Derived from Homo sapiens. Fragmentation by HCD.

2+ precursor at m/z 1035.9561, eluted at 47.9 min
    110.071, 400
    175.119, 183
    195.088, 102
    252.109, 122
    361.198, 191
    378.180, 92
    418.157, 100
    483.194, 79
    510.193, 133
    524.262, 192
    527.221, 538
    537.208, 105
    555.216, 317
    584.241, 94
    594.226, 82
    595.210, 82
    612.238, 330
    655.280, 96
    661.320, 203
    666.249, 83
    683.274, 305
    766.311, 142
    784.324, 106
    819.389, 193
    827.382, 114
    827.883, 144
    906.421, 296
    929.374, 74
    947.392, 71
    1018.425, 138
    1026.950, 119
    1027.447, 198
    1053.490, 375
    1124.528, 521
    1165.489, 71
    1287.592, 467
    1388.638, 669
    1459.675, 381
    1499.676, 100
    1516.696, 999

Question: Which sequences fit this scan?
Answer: TSDNHGATYAFSGTHYWR (prob. 99%)

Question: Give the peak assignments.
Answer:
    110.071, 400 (Imm-H)
    175.119, 183 (y1)
    195.088, 102 (int(HG))
    252.109, 122 (int(NH))
    361.198, 191 (y2)
    378.180, 92 (unknown)
    418.157, 100 (b4)
    483.194, 79 (unknown)
    510.193, 133 (unknown)
    524.262, 192 (y3)
    527.221, 538 (a5)
    537.208, 105 (b5-H2O)
    555.216, 317 (b5)
    584.241, 94 (a6)
    594.226, 82 (b6-H2O)
    595.210, 82 (b6-NH3)
    612.238, 330 (b6)
    655.280, 96 (b13(2+))
    661.320, 203 (y4)
    666.249, 83 (b7-NH3)
    683.274, 305 (b7)
    766.311, 142 (b8-H2O)
    784.324, 106 (b8)
    819.389, 193 (y6)
    827.382, 114 (y14(2+))
    827.883, 144 (y14(2+) isotope)
    906.421, 296 (y7)
    929.374, 74 (b9-H2O)
    947.392, 71 (b9)
    1018.425, 138 (b10)
    1026.950, 119 (p-H2O(2+))
    1027.447, 198 (p-NH3(2+))
    1053.490, 375 (y8)
    1124.528, 521 (y9)
    1165.489, 71 (b11)
    1287.592, 467 (y10)
    1388.638, 669 (y11)
    1459.675, 381 (y12)
    1499.676, 100 (y13-NH3)
    1516.696, 999 (y13)

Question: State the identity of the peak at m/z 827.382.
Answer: m/z 827.382: y14(2+), the last 14 residues (HGATYAFSGTHYWR), charge 2+.